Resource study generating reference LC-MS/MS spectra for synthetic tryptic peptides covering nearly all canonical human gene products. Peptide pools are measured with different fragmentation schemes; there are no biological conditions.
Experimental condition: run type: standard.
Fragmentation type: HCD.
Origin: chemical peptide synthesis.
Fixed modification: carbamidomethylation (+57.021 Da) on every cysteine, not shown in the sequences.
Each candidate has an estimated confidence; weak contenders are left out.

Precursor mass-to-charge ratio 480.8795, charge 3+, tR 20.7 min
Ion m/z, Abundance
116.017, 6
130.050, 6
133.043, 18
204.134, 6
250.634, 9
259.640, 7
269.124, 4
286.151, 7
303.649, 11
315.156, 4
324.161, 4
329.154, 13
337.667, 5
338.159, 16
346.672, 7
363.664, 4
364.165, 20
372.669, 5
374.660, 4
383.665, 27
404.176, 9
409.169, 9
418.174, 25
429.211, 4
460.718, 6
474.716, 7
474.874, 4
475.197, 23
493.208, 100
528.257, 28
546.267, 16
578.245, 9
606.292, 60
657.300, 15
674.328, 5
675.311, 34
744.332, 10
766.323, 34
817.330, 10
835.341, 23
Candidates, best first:
- ERPYECIECGK, probability 0.99
Monoisotopic mass: 1439.6173 Da; Cleavages seen: 7 of 10; Neutral mass: 1439.617 Da; Residues whose order the peaks leave open: E1-R2, P3-Y4, G10-K11
Fragment matches: 133.043 immonium C(cam), 204.134 y2, 269.124 b2-NH3, 286.151 b2, 303.649 y5²⁺, 329.154 b5-H2O²⁺, 338.159 b5²⁺, 364.165 y3, 374.660 y6-H2O²⁺, 383.665 y6²⁺, 409.169 b6-H2O²⁺, 418.174 b6²⁺, 474.716 b7²⁺, 474.874 prec-H2O³⁺, 475.197 y4-H2O, 493.208 y4, 528.257 b4-H2O, 546.267 b4, 578.245 y9²⁺, 606.292 y5, 657.300 b5-H2O, 675.311 b5, 766.323 y6, 817.330 b6-H2O, 835.341 b6